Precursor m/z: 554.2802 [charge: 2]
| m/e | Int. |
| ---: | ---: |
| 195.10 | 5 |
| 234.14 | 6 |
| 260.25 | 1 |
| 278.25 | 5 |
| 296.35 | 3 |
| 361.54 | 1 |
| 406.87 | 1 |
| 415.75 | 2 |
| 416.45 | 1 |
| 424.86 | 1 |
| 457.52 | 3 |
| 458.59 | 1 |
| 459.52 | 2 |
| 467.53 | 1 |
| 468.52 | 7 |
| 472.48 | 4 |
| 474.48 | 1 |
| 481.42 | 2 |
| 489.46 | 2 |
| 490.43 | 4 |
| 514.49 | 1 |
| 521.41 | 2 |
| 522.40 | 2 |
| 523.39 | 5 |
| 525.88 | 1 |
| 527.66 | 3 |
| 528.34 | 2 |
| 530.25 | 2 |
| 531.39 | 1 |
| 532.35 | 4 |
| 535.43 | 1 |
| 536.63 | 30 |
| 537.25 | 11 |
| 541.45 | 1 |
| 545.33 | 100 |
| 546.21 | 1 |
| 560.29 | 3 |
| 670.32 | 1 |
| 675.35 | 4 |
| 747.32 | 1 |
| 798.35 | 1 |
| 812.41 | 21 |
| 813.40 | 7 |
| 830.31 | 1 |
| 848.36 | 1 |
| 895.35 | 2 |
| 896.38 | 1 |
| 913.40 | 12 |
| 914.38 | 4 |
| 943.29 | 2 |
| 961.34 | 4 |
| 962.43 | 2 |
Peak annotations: 560.29 y5, 675.35 y6, 812.41 y7, 913.40 y8, 195.10 b2, 961.34 b9, 895.35 y8-H2O, 278.25 b3-H2O, 530.25 b5-H2O, 545.33 precursor-H2O++, 813.40 y7 iso1, 896.38 y8-H2O iso1, 914.38 y8 iso1, 962.43 b9 iso1
Peptide candidates:
1. GHTHDAQTIK (prob. 99%)
Chemical formula: C46H74N16O16; Calculated monoisotopic mass: 1106.5469 Da; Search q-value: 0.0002; Taxon: Bemisia tabaci; Neutral mass: 1106.546 Da; Order not shown by the fragments: G1-H2, A6-I9

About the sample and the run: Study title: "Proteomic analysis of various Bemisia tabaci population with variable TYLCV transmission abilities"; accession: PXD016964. Species: Bemisia tabaci. Conditions of this sample: material: whole adult insects; medium: cotton seedlings. Digestion of the proteins employed trypsin. The measurements were made on LTQ Orbitrap Velos. Fragment m/z values are accurate only to about 0.5.